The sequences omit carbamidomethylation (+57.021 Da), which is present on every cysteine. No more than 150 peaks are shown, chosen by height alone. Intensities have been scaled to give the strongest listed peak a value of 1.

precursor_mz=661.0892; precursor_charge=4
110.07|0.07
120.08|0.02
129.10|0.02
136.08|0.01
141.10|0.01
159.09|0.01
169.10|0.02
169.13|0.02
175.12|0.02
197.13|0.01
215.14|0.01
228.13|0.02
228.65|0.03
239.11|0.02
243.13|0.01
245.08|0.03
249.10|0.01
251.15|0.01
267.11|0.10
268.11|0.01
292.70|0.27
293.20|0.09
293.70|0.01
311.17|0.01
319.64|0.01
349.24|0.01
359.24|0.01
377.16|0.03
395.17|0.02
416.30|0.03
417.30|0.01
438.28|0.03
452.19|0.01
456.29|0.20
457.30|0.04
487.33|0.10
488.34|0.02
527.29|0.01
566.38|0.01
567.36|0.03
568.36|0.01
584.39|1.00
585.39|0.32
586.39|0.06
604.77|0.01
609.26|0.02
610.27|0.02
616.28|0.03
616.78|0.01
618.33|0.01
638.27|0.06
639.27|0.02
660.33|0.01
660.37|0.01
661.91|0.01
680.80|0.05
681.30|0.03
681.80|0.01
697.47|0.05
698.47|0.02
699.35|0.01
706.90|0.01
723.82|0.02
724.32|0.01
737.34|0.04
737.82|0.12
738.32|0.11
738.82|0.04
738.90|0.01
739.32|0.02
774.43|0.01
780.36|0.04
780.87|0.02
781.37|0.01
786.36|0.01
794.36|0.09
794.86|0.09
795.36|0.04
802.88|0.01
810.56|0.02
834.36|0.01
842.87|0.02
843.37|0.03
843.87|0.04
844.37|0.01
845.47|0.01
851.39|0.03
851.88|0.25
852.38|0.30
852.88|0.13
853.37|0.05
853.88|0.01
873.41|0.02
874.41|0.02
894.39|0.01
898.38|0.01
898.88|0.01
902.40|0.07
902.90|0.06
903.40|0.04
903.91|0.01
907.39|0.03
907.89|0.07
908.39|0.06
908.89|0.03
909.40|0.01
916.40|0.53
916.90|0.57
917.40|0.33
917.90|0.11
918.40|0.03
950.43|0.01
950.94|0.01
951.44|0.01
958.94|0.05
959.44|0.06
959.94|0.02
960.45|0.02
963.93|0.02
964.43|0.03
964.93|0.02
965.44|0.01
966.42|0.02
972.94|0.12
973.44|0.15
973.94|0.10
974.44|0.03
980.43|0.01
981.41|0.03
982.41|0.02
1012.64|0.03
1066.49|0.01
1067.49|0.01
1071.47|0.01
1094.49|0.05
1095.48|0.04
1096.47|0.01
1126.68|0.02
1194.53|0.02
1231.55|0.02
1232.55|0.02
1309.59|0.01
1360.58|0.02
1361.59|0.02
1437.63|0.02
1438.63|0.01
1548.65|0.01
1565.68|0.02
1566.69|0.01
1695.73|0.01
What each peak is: 416.30 -> y3 +IRK; 487.33 -> y4 +A; 584.39 -> y5 +P; 292.70 -> y5++; 697.47 -> y6 +I; 349.24 -> y6++; 810.56 -> y7 +L; 774.43 -> y13++; 267.11 -> b2 +HE; 395.17 -> b3 +Q; 452.19 -> b4 +G; 638.27 -> b5 +W; 319.64 -> b5++; 737.34 -> b6 +V; 981.41 -> b8 +DE; 1094.49 -> b9 +L; 1231.55 -> b10 +H; 616.28 -> b10++; 1360.58 -> b11 +E; 680.80 -> b11++; 737.82 -> b12++ +N; 794.36 -> b13++ +L; 851.88 -> b14++ +D; 916.40 -> b15++ +E; 972.94 -> b16++ +L; 129.10 -> y1-H2O; 567.36 -> y5-NH3; 249.10 -> b2-H2O; 377.16 -> b3-H2O; 842.87 -> b14-H2O++; 843.37 -> b14-NH3++; 907.39 -> b15-H2O++; 907.89 -> b15-NH3++; 963.93 -> b16-H2O++; 964.43 -> b16-NH3++; 239.11 -> a2; 610.27 -> a5; 1066.49 -> a9; 141.10 -> int. PA-CO; 169.10 -> int. PA; 215.14 -> int. EL-CO; 228.13 -> int. NL; 243.13 -> int. EL; 245.08 -> int. DE; 251.15 -> int. LH; 438.28 -> int. PAIR; 110.07 -> imm(H); 159.09 -> imm(W); 268.11 -> b2 iso1; 293.20 -> y5++ iso1; 293.70 -> y5++ iso2; 417.30 -> y3 iso1; 488.34 -> y4 iso1; 568.36 -> y5-NH3 iso1; 585.39 -> y5 iso1; 586.39 -> y5 iso2; 616.78 -> b10++ iso1; 639.27 -> b5 iso1; 681.30 -> b11++ iso1; 681.80 -> b11++ iso2; 698.47 -> y6 iso1; 738.32 -> b12++ iso1; 738.82 -> b12++ iso2; 739.32 -> b12++ iso3; 794.86 -> b13++ iso1; 795.36 -> b13++ iso2; 843.87 -> b14-NH3++ iso1; 844.37 -> b14-NH3++ iso2; 852.38 -> b14++ iso1; 852.88 -> b14++ iso2; 853.37 -> b14++ iso3; 908.39 -> b15-NH3++ iso1; 908.89 -> b15-NH3++ iso2; 909.40 -> b15-NH3++ iso3; 916.90 -> b15++ iso1; 917.40 -> b15++ iso2; 917.90 -> b15++ iso3; 964.93 -> b16-NH3++ iso1; 973.44 -> b16++ iso1; 973.94 -> b16++ iso2; 974.44 -> b16++ iso3; 982.41 -> b8 iso1; 1067.49 -> a9 iso1; 1232.55 -> b10 iso1; 1361.59 -> b11 iso1
Match: HEQGWVDELHENLDELIPAIRK
Confidence in the match: 0.99
Modifications: none
Molecular formula: C117H181N33O37
Theoretical neutral mass: 2640.3296 Da
Error: -0.7 ppm
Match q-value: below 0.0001
Protein: Urocanate hydratase (hutU, A0A2A6EE48)
Organism: Prevotella intermedia
Observed mass: 2640.328 Da
Order taken from the database: H1-E2, D7-E8, I20-K22

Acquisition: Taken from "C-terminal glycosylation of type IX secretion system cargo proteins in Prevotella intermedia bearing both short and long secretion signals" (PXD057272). Sample from Prevotella intermedia ATCC 25611 = DSM 20706. Conditions of this sample: strain: ATCC 25611; medium: brain-heart infusion and tryptic soy broth with hemin, vitamin K and cysteine; time: 24 h growth. The peptides come from proteins digested with trypsin. The instrument was Orbitrap Fusion Lumos.